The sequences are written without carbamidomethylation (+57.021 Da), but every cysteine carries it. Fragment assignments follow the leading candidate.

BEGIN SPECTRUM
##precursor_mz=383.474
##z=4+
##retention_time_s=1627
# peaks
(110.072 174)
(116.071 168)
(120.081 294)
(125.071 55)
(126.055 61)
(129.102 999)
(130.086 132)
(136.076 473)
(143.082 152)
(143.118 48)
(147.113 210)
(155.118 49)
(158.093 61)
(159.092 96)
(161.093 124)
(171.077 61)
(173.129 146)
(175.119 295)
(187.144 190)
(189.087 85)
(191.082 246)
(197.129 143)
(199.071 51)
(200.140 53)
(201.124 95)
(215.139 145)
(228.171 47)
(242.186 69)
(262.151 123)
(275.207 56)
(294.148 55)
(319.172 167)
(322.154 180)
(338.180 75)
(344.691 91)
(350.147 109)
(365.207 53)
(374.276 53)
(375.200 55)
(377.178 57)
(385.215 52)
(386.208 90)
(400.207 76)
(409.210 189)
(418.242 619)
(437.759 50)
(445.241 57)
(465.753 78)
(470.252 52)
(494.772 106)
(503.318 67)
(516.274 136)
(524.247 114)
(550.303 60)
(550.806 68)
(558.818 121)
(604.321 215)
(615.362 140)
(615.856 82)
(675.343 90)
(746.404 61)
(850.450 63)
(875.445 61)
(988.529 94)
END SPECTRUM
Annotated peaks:
  129.102 y1-H2O
  130.086 y1-NH3
  147.113 y1
  173.129 a2
  201.124 b2
  275.207 y2
  374.276 y3
  494.772 y8^2
  503.318 y4
  550.303 y9-NH3^2
  550.806 y9-NH3^2 13C
  558.818 y9^2
  615.362 y10^2
  746.404 y6
  875.445 y7
  988.529 y8
Rank 1: LSTLKIENEEVKK
Match confidence: confident, 99%
Formula: C67H119N17O23; Cleavages seen: 10 of 12; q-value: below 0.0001; Measured neutral mass: 1529.867 Da; Residues the ladder does not order: L1-S2, N8-E9

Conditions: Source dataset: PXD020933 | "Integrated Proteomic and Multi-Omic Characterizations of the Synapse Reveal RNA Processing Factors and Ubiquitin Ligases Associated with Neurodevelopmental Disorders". Species listed for the study: Homo sapiens and Mus musculus. Sample details: strain: hiPSC-derived induced neurons; material: induced neurons; time: 3 weeks; extract: postsynaptic density fraction. Proteolytic enzyme: trypsin. Measured on Q Exactive (HCD).